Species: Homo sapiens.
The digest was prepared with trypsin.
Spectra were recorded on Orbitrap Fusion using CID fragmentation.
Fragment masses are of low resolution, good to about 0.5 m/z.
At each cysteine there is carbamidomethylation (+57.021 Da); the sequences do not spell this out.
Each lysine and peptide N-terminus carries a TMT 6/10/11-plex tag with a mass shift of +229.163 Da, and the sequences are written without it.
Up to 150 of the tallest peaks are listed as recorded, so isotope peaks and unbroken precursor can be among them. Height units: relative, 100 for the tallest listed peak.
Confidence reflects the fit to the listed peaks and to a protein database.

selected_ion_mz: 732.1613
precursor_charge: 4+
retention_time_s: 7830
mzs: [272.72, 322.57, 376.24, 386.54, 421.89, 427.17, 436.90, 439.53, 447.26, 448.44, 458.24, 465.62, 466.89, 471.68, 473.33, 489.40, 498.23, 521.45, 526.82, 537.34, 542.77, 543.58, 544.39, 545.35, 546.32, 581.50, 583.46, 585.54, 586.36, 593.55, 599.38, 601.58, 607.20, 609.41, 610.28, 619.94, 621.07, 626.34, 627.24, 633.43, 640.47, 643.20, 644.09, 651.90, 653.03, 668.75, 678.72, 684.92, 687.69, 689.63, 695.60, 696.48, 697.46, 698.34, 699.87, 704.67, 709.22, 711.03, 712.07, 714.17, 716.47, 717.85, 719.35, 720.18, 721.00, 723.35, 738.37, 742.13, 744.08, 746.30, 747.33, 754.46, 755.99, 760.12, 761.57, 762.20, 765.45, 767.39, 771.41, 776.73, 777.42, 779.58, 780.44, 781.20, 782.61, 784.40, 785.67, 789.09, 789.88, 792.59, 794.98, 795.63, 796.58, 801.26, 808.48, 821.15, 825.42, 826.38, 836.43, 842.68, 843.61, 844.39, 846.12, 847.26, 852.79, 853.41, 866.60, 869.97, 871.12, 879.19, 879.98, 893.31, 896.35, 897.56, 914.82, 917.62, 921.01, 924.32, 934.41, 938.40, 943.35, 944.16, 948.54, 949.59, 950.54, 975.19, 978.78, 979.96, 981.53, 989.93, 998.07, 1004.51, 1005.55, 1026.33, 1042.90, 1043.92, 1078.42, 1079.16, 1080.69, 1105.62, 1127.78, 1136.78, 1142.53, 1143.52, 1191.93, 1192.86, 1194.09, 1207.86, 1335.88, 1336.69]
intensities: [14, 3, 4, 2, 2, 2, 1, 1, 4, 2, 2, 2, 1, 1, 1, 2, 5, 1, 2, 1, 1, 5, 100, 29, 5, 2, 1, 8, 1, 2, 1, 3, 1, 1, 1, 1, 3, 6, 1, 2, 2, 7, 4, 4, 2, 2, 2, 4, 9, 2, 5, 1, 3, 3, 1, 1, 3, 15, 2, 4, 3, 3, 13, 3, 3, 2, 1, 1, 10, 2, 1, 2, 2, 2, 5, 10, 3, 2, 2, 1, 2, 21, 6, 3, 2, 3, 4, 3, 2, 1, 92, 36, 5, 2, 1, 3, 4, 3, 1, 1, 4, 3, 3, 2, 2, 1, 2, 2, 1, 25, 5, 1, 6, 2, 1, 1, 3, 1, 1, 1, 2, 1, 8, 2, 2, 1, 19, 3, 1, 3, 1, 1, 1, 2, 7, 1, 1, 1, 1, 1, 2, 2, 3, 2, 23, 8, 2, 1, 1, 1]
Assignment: MQGSITTPGSIALAQAQAQAQVPAK, 0.99
Modified residues: only the fixed ones | Explained intensity: 36% | Backbone bonds with an ion: 11 of 24 | Protein's organism: Homo sapiens | Observed mass: 2924.616 Da | Order not fixed by the main ion series: M1-I5, P8-A12, Q15-A16, Q17-A18, Q19-A20, Q21-V22
Fragment matches: 376.24: y1 | 447.26: y2 | 544.39: y3 | 272.72: y3 2+ | 771.41: y5 | 746.30: b5 | 948.54: b7 | 687.69: b12 2+ | 744.08: b13 2+ | 779.58: b14 2+ | 879.19: b16 2+ | 978.78: b18 2+ | 1191.93: b22 2+ | 545.35: y3 13C | 747.33: b5 13C | 949.59: b7 13C